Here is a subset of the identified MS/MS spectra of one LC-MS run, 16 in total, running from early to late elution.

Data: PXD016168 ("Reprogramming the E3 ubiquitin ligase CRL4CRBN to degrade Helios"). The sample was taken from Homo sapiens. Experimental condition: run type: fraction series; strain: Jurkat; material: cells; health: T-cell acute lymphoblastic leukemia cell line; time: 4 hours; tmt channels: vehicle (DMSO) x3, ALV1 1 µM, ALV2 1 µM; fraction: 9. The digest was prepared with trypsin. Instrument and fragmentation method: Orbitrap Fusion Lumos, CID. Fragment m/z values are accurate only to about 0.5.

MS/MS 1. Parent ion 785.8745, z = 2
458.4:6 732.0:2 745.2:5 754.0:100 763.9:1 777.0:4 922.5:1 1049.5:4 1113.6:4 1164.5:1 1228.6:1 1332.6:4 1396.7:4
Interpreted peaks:
1113.6 → y9
1228.6 → y10 +D
458.4 → b2 +[+229.1629]-LD
1396.7 → b10
1164.5 → b8-H2O
777.0 → precursor-H2O^2
Likeliest peptide: [+229.1629]-LDTM[+15.9949]NTTC[+57.0215]VDR
Confidence: strong, 90%

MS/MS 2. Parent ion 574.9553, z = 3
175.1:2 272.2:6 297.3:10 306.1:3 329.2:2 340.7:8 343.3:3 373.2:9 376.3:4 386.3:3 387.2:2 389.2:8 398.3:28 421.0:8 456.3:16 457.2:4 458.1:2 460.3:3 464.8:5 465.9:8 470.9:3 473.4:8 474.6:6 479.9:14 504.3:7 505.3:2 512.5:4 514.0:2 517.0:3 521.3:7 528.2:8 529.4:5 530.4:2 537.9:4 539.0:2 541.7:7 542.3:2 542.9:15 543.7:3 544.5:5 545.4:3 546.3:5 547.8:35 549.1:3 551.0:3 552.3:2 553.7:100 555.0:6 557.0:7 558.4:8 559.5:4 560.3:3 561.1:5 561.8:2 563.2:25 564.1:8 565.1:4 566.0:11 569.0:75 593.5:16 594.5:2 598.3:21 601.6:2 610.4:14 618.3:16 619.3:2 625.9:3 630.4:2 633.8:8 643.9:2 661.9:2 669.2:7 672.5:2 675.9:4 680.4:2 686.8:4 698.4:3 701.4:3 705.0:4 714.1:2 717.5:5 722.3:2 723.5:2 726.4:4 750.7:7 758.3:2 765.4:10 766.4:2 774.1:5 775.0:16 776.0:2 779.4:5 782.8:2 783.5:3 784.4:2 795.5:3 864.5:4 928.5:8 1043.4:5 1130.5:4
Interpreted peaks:
175.1 → y1 +R
272.2 → y2 +P
373.2 → y3 +T
504.3 → y4 +M
618.3 → y5 +N
765.4 → y6 +M[+15.9949]
928.5 → y7 +Y
464.8 → y7^2
1043.4 → y8 +D
1130.5 → y9 +S
566.0 → y9^2
343.3 → b1 +[+229.1629]-L
456.3 → b2 +L
593.5 → b3 +H
297.3 → b3^2
795.5 → b5 +SD
398.3 → b5^2
479.9 → b6^2 +Y
553.7 → b7^2 +M[+15.9949]
610.4 → b8^2 +N
675.9 → b9^2 +M
726.4 → b10^2 +T
775.0 → b11^2 +P
569.0 → precursor-H2O^3
457.2 → b2+i
505.3 → y4+i
594.5 → b3+i
619.3 → y5+i
766.4 → y6+i
Likeliest peptide: [+229.1629]-LLHSDYM[+15.9949]NMTPR
Confidence: very strong, 99%

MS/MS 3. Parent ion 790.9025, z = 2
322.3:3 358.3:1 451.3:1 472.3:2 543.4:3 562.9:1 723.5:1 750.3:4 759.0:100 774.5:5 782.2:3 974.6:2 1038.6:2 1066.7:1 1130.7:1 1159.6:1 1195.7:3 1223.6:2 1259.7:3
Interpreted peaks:
322.3 → y2 +FR
451.3 → y3 +E
1038.6 → y8
1223.6 → y10 +NA
358.3 → b1 +[+229.1629]-Q
472.3 → b2 +N
543.4 → b3 +A
1130.7 → b8
1259.7 → b9 +E
782.2 → precursor-H2O^2
Likeliest peptide: [+229.1629]-QNAPM[+15.9949]TLEEFR
Confidence: strong, 90%

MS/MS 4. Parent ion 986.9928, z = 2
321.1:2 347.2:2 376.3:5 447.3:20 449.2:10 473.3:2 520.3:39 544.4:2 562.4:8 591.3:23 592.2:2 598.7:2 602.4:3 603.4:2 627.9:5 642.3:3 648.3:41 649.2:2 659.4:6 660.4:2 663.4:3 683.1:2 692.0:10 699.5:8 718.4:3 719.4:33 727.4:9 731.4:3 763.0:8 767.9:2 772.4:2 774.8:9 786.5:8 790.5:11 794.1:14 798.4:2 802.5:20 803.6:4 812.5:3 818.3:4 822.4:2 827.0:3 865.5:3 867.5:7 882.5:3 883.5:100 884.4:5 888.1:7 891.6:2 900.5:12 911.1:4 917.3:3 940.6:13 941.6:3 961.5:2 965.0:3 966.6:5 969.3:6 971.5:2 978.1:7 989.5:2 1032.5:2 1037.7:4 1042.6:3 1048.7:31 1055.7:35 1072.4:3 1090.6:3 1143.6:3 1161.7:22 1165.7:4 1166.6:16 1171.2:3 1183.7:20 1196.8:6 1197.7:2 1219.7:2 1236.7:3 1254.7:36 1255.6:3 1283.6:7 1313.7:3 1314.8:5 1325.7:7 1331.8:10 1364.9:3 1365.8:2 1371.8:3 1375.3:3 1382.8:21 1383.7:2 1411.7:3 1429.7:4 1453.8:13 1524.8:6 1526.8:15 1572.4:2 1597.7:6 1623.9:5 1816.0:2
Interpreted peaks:
376.3 → y1 +K[+229.1629]
447.3 → y2 +A
562.4 → y3 +D
699.5 → y4 +H
786.5 → y5 +S
883.5 → y6 +P
1055.7 → y8 +AT
1183.7 → y9 +Q
1254.7 → y10 +A
627.9 → y10^2
1325.7 → y11 +A
663.4 → y11^2
1382.8 → y12 +G
692.0 → y12^2
1453.8 → y13 +A
727.4 → y13^2
1524.8 → y14 +A
763.0 → y14^2
827.0 → y15^2 +Q
321.1 → b2 +[+42.0106]-MF
449.2 → b3 +Q
520.3 → b4 +A
591.3 → b5 +A
648.3 → b6 +G
719.4 → b7 +A
790.5 → b8 +A
989.5 → b10 +QA
1090.6 → b11 +T
1411.7 → b14 +PSH
1526.8 → b15 +D
1597.7 → b16 +A
544.4 → y3-H2O
865.5 → y6-H2O
966.6 → y7-H2O
1037.7 → y8-H2O
1165.7 → y9-H2O
1166.6 → y9-NH3
1236.7 → y10-H2O
1364.9 → y12-H2O
772.4 → b8-H2O
971.5 → b10-H2O
961.5 → a10
900.5 → y16^2 or b9-H2O
978.1 → precursor-H2O^2
592.2 → b5+i
649.2 → b6+i
884.4 → y6+i
1255.6 → y10+i
Likeliest peptide: [+42.0106]-MFQAAGAAQATPSHDAK[+229.1629]
Confidence: very strong, 99%

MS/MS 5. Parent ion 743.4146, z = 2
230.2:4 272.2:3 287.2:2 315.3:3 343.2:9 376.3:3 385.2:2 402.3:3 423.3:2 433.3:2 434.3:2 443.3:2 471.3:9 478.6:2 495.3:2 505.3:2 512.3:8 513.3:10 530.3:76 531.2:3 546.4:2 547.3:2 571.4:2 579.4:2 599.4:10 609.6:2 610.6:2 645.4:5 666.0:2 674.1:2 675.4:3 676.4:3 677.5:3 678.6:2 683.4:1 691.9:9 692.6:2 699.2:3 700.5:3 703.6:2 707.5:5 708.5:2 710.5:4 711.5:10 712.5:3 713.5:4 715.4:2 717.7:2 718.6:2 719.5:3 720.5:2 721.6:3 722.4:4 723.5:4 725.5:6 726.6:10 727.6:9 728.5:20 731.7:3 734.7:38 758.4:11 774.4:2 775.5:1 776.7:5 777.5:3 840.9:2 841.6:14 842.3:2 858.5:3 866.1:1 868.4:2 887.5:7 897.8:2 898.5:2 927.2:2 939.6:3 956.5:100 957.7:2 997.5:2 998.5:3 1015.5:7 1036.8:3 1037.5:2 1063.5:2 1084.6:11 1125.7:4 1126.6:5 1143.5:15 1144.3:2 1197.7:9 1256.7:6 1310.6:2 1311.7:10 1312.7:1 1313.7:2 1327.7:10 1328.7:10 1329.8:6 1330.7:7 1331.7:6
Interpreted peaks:
402.3 → y3 +LNR
530.3 → y4 +Q
645.4 → y5 +D
758.4 → y6 +L
887.5 → y7 +E
1015.5 → y8 +Q
1143.5 → y9 +Q
343.2 → b1 +[+229.1629]-L
471.3 → b2 +Q
599.4 → b3 +Q
728.5 → b4 +E
841.6 → b5 +L
956.5 → b6 +D
1084.6 → b7 +Q
1197.7 → b8 +L
1311.7 → b9 +N
272.2 → y2-NH3
512.3 → y4-H2O
513.3 → y4-NH3
997.5 → y8-H2O
998.5 → y8-NH3
1126.6 → y9-NH3
710.5 → b4-H2O
711.5 → b4-NH3
939.6 → b6-NH3
315.3 → a1
700.5 → a4
734.7 → precursor-H2O^2
531.2 → y4+i
712.5 → b4-NH3+i
957.7 → b6+i
1312.7 → b9+i
Likeliest peptide: [+229.1629]-LQQELDQLNR
Confidence: very strong, 99%

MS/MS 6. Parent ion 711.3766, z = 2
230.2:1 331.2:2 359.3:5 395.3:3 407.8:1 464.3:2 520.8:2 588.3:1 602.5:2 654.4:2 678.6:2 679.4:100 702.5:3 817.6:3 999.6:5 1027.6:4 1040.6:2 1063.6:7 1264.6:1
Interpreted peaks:
1063.6 → y8
359.3 → b1 +[+229.1629]-E
654.4 → b4 +PVV
817.6 → b5 +Y
331.2 → a1
702.5 → precursor-H2O^2
Likeliest peptide: [+229.1629]-EPVVYPWM[+15.9949]R
Confidence: strong, 90%

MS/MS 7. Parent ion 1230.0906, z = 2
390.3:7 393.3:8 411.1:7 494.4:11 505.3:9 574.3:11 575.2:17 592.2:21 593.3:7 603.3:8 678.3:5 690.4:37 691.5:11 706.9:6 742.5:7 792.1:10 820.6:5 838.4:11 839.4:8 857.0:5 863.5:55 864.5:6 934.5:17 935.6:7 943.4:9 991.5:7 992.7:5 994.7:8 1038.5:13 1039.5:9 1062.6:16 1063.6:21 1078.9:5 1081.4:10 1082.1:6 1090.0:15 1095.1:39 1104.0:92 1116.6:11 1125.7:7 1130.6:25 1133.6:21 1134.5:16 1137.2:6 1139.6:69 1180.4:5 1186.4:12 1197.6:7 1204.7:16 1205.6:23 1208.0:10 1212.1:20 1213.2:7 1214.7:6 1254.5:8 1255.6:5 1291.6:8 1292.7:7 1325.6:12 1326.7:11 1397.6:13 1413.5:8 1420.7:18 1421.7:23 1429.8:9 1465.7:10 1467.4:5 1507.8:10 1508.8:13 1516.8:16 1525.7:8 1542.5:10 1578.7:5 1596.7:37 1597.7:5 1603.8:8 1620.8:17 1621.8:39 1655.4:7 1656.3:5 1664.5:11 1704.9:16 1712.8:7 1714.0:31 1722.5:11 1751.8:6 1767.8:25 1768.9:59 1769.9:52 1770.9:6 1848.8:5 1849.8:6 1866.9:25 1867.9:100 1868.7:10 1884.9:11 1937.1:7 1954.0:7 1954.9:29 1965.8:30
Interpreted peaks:
603.3 → y3 +LNK[+229.1629]
863.5 → y5 +PY
1214.7 → y8 +GYM
1429.8 → y10 +SQ
1516.8 → y11 +S
1712.8 → y13 +PV
857.0 → y13^2
1769.9 → y14 +G
1884.9 → y15 +D
575.2 → b3 +[+229.1629]-DDD
690.4 → b4 +D
943.4 → b7 +GPV
1465.7 → b12
1596.7 → b13 +M
1139.6 → y7-H2O
1197.6 → y8-NH3
1325.6 → y9-NH3
1751.8 → y14-H2O
1866.9 → y15-H2O
1867.9 → y15-NH3
991.5 → y16-H2O^2
1578.7 → b13-H2O
691.5 → b4+i
864.5 → y5+i
1326.7 → y9-NH3+i
1597.7 → b13+i
1770.9 → y14+i
1868.7 → y15-NH3+i
Likeliest peptide: [+229.1629]-DDDDGPVSSQGYMPYLNK[+229.1629]
Confidence: very strong, 99%

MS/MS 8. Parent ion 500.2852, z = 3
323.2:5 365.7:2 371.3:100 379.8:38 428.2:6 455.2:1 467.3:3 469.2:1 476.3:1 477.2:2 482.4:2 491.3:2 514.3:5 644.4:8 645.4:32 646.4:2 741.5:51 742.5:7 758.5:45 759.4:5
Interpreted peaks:
476.3 → y4
644.4 → y6 +PA
741.5 → y7 +P
371.3 → y7^2
514.3 → b3 +[+229.1629]-VGQ
645.4 → b4 +M
758.5 → b5 +L
379.8 → b5^2
646.4 → b4+i
742.5 → y7+i
759.4 → b5+i
Likeliest peptide: [+229.1629]-VGQMLPPAPGFR
Confidence: strong, 90%

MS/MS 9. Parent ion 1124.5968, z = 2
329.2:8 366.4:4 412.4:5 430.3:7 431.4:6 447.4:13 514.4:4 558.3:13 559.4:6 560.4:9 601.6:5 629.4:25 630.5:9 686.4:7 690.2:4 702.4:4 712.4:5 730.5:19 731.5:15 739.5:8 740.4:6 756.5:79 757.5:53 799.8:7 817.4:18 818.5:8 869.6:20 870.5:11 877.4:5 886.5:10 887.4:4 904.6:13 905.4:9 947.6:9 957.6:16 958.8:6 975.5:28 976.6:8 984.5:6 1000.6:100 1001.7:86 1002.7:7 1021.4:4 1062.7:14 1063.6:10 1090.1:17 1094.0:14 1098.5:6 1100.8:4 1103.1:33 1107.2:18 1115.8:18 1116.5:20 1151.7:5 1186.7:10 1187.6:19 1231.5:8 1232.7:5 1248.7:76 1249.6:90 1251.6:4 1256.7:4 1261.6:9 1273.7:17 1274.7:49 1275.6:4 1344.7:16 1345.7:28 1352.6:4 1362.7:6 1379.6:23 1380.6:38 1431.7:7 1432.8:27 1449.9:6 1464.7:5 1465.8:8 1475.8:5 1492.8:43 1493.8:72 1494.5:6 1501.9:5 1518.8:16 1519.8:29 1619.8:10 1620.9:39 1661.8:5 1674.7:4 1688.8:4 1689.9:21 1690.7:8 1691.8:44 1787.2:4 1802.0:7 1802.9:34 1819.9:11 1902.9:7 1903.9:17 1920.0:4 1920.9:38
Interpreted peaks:
447.4 → y4
560.4 → y5 +I
756.5 → y7 +PV
869.6 → y8 +L
1000.6 → y9 +M
1186.7 → y11 +AD
1273.7 → y12 +S
1344.7 → y13 +A
1431.7 → y14 +S
1518.8 → y15 +S
1619.8 → y16 +T
1920.0 → y19 +TQA
430.3 → b2 +[+229.1629]-VT
629.4 → b4 +QA
730.5 → b5 +T
817.4 → b6 +S
904.6 → b7 +S
975.5 → b8 +A
1062.7 → b9 +S
1248.7 → b11 +AD
1379.6 → b12 +M
1492.8 → b13 +L
1688.8 → b15 +PV
1802.0 → b16 +I
739.5 → y7-NH3
1098.5 → y10-NH3
1256.7 → y12-NH3
1501.9 → y15-NH3
412.4 → b2-H2O
712.4 → b5-H2O
886.5 → b7-H2O
957.6 → b8-H2O
1362.7 → b12-NH3
1475.8 → b13-NH3
702.4 → a5
947.6 → a8
1464.7 → a13
558.3 → b3 or y10^2
1115.8 → precursor-H2O^2
630.5 → b4+i
818.5 → b6+i
870.5 → y8+i
905.4 → b7+i
976.6 → b8+i
1063.6 → b9+i
Likeliest peptide: [+229.1629]-VTQATSSASADMLPVITGNR
Confidence: very strong, 99%

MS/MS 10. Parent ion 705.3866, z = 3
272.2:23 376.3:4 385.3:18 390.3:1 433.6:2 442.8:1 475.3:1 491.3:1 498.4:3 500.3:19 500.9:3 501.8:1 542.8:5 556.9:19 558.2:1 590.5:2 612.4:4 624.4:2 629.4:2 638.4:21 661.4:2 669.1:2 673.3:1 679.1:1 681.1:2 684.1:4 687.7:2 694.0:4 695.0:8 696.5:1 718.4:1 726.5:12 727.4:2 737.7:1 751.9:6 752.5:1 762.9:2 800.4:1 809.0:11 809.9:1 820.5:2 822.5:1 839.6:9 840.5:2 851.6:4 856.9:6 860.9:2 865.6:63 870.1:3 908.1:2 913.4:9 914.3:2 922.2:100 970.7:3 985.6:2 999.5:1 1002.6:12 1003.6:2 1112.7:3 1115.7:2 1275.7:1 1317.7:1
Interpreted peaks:
272.2 → y2 +PR
385.3 → y3 +I
498.4 → y4 +I
612.4 → y5 +N
726.5 → y6 +N
839.6 → y7 +L
1002.6 → y8 +Y
1115.7 → y9 +I
1317.7 → y11 +SD
500.3 → b7^2
1112.7 → b8 +I
556.9 → b8^2
1275.7 → b9 +Y
638.4 → b9^2
695.0 → b10^2 +L
751.9 → b11^2 +N
809.0 → b12^2 +N
865.6 → b13^2 +I
922.2 → b14^2 +I
970.7 → b15^2 +P
913.4 → b14-H2O^2 or b14-NH3^2
727.4 → y6+i
840.5 → y7+i
1003.6 → y8+i
Likeliest peptide: [+229.1629]-DHTTLSDIYLNNIIPR
Confidence: very strong, 99%

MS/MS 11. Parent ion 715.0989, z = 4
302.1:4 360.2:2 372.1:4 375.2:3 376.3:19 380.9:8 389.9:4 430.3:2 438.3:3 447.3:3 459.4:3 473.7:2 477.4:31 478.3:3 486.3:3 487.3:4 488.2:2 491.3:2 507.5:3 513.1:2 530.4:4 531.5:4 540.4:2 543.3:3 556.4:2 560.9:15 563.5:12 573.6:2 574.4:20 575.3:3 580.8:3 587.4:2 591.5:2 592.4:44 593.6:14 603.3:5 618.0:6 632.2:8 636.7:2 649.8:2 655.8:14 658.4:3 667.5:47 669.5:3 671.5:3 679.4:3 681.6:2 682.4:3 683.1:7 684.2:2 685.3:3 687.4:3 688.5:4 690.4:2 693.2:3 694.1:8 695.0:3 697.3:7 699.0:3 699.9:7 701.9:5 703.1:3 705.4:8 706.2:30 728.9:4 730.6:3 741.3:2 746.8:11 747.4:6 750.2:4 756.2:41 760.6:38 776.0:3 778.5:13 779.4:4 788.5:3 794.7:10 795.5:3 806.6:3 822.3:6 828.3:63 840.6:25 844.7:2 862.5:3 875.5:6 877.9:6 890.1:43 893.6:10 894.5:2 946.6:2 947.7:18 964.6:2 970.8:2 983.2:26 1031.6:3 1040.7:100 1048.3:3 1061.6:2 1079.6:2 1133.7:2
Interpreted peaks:
376.3 → y1 +K[+229.1629]
477.4 → y2 +T
592.4 → y3 +D
778.5 → y4 +W
893.6 → y5 +D
964.6 → y6 +A
1079.6 → y7 +D
667.5 → b11^2
760.6 → b12^2 +W
840.6 → b13^2 +C[+57.0215]
890.1 → b14^2 +V
947.7 → b15^2 +D
983.2 → b16^2 +A
1040.7 → b17^2 +D
459.4 → y2-H2O
574.4 → y3-H2O
875.5 → y5-H2O
478.3 → y2+i
575.3 → y3-H2O+i
593.6 → y3+i
779.4 → y4+i
894.5 → y5+i
Likeliest peptide: [+229.1629]-LGTYM[+15.9949]GHTGAVWC[+57.0215]VDADWDTK[+229.1629]
Confidence: very strong, 99%

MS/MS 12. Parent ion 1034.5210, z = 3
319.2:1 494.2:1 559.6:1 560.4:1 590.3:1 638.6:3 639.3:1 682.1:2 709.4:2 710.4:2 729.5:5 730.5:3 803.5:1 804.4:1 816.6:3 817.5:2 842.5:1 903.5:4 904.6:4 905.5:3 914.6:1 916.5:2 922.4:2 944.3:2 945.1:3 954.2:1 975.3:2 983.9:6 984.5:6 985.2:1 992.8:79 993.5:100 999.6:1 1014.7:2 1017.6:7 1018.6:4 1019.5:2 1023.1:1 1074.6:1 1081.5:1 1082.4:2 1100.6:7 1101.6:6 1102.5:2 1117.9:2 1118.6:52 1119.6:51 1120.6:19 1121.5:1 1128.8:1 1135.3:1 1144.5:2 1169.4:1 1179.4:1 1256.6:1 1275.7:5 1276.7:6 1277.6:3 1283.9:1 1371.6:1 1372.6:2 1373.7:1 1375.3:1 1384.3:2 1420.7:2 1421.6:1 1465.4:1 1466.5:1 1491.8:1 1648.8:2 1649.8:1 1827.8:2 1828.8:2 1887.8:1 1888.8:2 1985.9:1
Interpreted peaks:
729.5 → y7
816.6 → y8 +S
903.5 → y9 +S
1275.7 → y12 +PFQ
638.6 → y12^2
682.1 → y13^2 +S
944.3 → y19^2
992.8 → y20^2 +P
904.6 → b6
1017.6 → b7 +L
1118.6 → b8 +T
730.5 → y7+i
817.5 → y8+i
1018.6 → b7+i
Likeliest peptide: [+229.1629]-TEVEDTLTPPPSDAGSPFQSSPLSLGSR
Confidence: very strong, 99%

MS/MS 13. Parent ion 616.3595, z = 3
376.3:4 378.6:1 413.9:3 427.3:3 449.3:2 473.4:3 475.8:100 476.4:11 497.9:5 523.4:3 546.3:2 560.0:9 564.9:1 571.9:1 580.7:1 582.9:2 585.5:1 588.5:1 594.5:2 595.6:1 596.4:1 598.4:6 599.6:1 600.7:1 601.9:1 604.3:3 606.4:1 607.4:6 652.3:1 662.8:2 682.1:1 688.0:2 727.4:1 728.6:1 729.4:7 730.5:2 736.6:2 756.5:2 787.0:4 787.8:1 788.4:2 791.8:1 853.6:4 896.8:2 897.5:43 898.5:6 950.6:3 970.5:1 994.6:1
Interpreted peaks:
376.3 → y1 +K[+229.1629]
473.4 → y2 +P
853.6 → y5 +PPW
427.3 → y5^2
950.6 → y6 +P
475.8 → y6^2
560.0 → y8^2 +PA
729.4 → b5
413.9 → b6^2 +P
897.5 → b7 +A
449.3 → b7^2
497.9 → b8^2 +P
546.3 → b9^2 +P
688.0 → b11^2 +PW
730.5 → b5+i
898.5 → b7+i
Likeliest peptide: [+229.1629]-APPSFPAPPPWPK[+229.1629]
Confidence: very strong, 99%

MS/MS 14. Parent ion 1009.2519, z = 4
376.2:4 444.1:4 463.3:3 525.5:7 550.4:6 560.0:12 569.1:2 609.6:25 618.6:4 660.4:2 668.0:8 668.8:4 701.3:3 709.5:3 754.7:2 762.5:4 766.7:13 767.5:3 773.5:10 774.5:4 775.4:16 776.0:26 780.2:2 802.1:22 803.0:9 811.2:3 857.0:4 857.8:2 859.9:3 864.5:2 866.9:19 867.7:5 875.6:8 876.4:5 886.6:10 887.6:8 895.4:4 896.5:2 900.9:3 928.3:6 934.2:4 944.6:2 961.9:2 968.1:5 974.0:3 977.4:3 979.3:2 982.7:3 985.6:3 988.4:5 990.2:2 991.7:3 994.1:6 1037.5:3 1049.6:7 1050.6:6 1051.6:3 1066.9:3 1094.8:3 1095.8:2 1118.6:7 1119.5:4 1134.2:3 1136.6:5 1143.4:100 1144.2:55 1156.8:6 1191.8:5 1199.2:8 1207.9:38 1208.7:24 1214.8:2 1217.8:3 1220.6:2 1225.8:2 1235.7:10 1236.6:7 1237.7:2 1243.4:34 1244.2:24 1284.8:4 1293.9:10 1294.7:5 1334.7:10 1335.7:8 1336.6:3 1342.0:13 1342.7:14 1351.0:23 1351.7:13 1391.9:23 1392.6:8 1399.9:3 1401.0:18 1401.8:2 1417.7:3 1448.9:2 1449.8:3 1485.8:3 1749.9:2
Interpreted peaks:
376.2 → y1 +K[+229.1629]
463.3 → y2 +S
550.4 → y3 +S
1094.8 → y18^2
1143.4 → y19^2 +P
1207.9 → y20^2 +E
1243.4 → y21^2 +A
1293.9 → y22^2 +T
1351.0 → y23^2 +N
1449.8 → y25^2 +VV
660.4 → b5
773.5 → b6 +L
886.6 → b7 +L
1049.6 → b8 +Y
1136.6 → b9 +S
1235.7 → b10 +V
1334.7 → b11 +V
1448.9 → b12 +N
775.4 → b13^2 +T
1749.9 → b15 +AE
875.6 → b15^2
1118.6 → b9-H2O
1342.0 → y23-H2O^2 or y23-NH3^2
774.5 → b6+i
1236.6 → b10+i
1335.7 → b11+i
Likeliest peptide: [+229.1629]-NGDGSLLYSVVNTAEPDADEEETHPVDLSSLSSK[+229.1629]
Confidence: very strong, 99%

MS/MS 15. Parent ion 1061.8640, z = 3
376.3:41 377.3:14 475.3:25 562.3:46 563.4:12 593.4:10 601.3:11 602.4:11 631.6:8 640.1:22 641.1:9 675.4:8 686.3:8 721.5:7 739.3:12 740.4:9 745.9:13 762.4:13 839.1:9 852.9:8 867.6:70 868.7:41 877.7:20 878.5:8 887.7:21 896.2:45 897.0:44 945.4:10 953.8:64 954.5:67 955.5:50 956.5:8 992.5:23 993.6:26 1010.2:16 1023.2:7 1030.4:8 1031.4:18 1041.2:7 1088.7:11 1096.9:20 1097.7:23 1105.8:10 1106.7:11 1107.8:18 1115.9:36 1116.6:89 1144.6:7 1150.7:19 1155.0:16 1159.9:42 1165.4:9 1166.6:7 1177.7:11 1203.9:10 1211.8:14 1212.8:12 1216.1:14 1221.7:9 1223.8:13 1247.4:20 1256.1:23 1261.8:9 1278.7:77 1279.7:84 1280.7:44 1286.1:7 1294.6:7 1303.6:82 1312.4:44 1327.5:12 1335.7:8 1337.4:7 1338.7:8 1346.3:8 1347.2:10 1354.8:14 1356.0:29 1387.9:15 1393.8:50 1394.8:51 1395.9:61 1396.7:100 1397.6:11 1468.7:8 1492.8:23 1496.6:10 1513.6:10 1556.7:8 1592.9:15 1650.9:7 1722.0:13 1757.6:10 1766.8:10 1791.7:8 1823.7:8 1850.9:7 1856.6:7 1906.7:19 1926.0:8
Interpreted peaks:
376.3 → y1 +K[+229.1629]
475.3 → y2 +V
562.3 → y3 +S
675.4 → y4 +L
762.4 → y5 +S
992.5 → y7 +DD
1592.9 → y12
896.2 → y14^2 +PT
953.8 → y15^2 +D
1010.2 → y16^2 +I
1115.9 → y18^2 +PN
739.3 → b4
954.5 → b6 +QS
1278.7 → b9 +PNI
1393.8 → b10 +D
745.9 → b11^2 +P
1211.8 → b19^2
1106.7 → y18-H2O^2
1346.3 → b22-H2O^2
1395.9 → b23-H2O^2
563.4 → y3+i
955.5 → b6+i
1394.8 → b10+i
Likeliest peptide: [+229.1629]-FTNFQSPNIDPTEENDLDDSLSVK[+229.1629]
Confidence: very strong, 99%

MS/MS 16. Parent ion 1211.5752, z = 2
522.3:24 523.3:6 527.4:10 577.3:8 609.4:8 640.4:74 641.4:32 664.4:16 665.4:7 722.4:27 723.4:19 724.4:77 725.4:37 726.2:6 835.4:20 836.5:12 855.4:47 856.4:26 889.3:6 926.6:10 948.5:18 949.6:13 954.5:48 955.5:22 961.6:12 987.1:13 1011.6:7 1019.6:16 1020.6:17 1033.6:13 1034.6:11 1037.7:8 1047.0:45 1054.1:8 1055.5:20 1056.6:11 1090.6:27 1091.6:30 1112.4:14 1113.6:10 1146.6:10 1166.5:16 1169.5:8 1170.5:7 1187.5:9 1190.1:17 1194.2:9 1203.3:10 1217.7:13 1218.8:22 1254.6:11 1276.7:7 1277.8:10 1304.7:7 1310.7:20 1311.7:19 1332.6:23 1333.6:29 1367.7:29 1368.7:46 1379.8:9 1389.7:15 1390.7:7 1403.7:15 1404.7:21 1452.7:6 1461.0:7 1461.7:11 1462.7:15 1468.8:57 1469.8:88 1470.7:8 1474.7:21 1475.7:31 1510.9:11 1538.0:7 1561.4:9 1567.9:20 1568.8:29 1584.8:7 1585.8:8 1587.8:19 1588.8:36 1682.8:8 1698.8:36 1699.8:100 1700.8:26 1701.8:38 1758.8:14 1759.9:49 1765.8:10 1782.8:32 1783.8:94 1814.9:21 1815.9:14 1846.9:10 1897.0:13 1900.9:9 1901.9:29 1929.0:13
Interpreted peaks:
722.4 → y5
835.4 → y6 +I
948.5 → y7 +L
1019.6 → y8 +A
1090.6 → y9 +A
1310.7 → y11 +GY
1367.7 → y12 +G
1468.8 → y13 +T
1567.9 → y14 +V
1698.8 → y15 +M
1900.9 → y17 +SD
522.3 → b2 +[+229.1629]-YE
609.4 → b3 +S
724.4 → b4 +D
855.4 → b5 +M
954.5 → b6 +V
1055.5 → b7 +T
1169.5 → b9 +GG
1332.6 → b10 +Y
1403.7 → b11 +A
1474.7 → b12 +A
1587.8 → b13 +L
1814.9 → b15 +IN
1037.7 → b7-H2O
1682.8 → b14-H2O
926.6 → a6
1304.7 → a10
523.3 → b2+i
725.4 → b4+i
836.5 → y6+i
856.4 → b5+i
949.6 → y7+i
955.5 → b6+i
1056.6 → b7+i
1311.7 → y11+i
1815.9 → b15+i
Likeliest peptide: [+229.1629]-YESDMVTGGYAALINLC[+57.0215]C[+57.0215]R
Confidence: very strong, 99%